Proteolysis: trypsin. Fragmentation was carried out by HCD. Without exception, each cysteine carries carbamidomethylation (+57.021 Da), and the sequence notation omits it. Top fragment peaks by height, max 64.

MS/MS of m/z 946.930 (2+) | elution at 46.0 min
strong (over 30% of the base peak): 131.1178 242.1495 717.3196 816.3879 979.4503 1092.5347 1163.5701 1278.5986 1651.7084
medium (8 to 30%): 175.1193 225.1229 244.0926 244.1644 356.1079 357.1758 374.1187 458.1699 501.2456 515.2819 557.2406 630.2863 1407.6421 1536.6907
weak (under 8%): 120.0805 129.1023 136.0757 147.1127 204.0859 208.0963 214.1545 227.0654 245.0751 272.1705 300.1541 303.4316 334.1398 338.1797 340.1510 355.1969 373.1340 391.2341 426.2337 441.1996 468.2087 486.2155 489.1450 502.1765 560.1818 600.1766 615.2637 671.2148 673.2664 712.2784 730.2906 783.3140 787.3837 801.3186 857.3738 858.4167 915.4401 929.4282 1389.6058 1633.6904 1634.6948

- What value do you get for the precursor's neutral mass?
  The expression (m/z − 1.00728) × 2 evaluates to 1891.845 Da.

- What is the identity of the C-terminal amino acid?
  Residue: arginine (R).

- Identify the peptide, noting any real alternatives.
  1. LQDEEDALYVSEYYR, 99%

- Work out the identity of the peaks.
  immonium Y at 136.0757 | y1 at 175.1193 | a2 at 214.1545 | b2-NH3 at 225.1229 | internal-DE-H2O at 227.0654 | b2 at 242.1495 | internal-QD at 244.0926 | internal-DE at 245.0751 | internal-DAL at 300.1541 | y2 at 338.1797 | b3-NH3 at 340.1510 | internal-DEE-H2O at 356.1079 | b3 at 357.1758 | internal-QDE at 373.1340 | internal-DEE at 374.1187 | b4-H2O at 468.2087 | b4 at 486.2155 | internal-DEED at 489.1450 | y3 at 501.2456 | internal-QDEE at 502.1765 | b5 at 615.2637 | y4 at 630.2863 | b6-H2O at 712.2784 | y5 at 717.3196 | b6 at 730.2906 | b7-H2O at 783.3140 | b7 at 801.3186 | y6 at 816.3879 | y7 at 979.4503 | y8 at 1092.5347 | y9 at 1163.5701 | y10 at 1278.5986 | y11 at 1407.6421 | y12 at 1536.6907 | y13-H2O at 1633.6904 | y13-NH3 at 1634.6948 | y13 at 1651.7084

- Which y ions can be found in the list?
  y1, y2, y3, y4, y5, y6, y7, y8, y9, y10, y11, y12 and y13.

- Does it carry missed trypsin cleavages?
  There are none.